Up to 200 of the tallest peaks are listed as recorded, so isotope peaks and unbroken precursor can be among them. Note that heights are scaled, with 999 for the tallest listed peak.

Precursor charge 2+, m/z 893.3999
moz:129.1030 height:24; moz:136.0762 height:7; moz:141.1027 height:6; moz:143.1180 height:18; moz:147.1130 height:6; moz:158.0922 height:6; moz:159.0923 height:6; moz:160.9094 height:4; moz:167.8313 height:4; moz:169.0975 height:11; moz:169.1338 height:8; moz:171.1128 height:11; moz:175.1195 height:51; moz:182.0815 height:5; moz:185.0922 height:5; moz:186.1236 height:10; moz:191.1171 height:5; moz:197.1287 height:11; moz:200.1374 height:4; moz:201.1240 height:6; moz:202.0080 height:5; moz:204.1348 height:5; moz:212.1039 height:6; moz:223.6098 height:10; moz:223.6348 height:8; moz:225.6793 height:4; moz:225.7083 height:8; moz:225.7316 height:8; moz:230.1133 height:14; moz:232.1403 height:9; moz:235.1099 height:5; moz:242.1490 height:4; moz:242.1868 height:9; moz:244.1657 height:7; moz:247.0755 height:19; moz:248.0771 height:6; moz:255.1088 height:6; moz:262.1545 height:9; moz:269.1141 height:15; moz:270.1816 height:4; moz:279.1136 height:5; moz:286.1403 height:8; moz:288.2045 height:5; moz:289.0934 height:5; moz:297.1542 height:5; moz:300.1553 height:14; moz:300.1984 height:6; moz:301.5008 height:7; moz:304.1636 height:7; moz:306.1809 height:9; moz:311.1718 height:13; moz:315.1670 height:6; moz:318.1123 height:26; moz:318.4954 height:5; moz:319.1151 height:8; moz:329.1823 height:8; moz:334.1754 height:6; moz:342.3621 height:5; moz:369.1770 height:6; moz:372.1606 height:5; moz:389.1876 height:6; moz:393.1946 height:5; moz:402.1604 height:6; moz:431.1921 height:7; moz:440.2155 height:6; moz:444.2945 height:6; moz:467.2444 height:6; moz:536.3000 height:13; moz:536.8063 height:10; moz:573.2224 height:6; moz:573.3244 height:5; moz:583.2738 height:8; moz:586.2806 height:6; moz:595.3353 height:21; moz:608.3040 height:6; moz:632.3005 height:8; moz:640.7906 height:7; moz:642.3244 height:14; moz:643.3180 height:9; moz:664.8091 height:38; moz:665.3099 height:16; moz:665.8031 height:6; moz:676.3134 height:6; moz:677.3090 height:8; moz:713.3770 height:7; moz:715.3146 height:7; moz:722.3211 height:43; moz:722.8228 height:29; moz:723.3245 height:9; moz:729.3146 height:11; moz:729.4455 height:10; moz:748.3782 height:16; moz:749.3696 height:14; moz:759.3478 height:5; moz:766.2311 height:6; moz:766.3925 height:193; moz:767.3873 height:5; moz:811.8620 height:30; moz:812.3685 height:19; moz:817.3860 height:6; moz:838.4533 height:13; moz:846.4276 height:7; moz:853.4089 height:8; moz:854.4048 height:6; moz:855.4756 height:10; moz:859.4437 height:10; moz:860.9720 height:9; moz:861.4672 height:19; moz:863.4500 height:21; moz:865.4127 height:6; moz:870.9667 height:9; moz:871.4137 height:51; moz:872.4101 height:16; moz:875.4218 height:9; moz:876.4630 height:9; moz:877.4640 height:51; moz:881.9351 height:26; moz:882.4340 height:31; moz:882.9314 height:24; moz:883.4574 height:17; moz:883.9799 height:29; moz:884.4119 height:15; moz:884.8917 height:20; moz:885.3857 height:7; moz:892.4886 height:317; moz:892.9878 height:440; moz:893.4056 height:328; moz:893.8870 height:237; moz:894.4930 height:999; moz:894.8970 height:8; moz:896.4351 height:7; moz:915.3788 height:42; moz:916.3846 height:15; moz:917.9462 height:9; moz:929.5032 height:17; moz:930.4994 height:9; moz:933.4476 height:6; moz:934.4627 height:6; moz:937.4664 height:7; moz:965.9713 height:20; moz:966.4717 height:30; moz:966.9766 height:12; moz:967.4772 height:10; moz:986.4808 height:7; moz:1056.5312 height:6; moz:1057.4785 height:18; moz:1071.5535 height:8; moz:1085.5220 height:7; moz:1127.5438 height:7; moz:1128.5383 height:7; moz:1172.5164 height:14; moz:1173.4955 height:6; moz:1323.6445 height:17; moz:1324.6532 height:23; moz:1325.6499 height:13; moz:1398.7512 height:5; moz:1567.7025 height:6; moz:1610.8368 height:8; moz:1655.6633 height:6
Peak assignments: 182.0815 y1 +Y, 269.1141 y2 +S, 715.3146 y6, 871.4137 y7 +R, 1057.4785 y9 +AD, 1172.5164 y10 +D, 664.8091 y11++ +R, 722.3211 y12++ +D, 171.1128 b2 +IG, 729.3146 b7, 915.3788 b9 +AD, 759.3478 b14++, 853.4089 y7-H2O, 1655.6633 y15-NH3, 143.1180 a2, 200.1374 a3, 884.8917 precursor-NH3++, 136.0762 immonium Y, 665.3099 y11++ iso1, 722.8228 y12++ iso1, 723.3245 y12++ iso2, 854.4048 y7-H2O iso1, 872.4101 y7 iso1, 885.3857 precursor-NH3++ iso1, 916.3846 b9 iso1
Leading candidate: IGGDDRDADRPMAFSY
How sure: almost certain, 99%
Matched intensity: 10%
Backbone bonds with an ion: 9 of 15
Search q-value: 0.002
Protein match: Cytochrome ubiquinol oxidase subunit I (OGH68_18355, A0ABY6I8A9)
Protein positions: 487-502
Neutral mass: 1784.785 Da
Residues whose order the peaks leave open: I1-G2, G3-D4, A8-D9, P11-F14

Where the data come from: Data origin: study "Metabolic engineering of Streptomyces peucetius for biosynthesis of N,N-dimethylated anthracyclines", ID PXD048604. Sample from Streptomyces peucetius subsp. caesius. Proteolysis: trypsin. Instrument and fragmentation method: Q Exactive HF, HCD.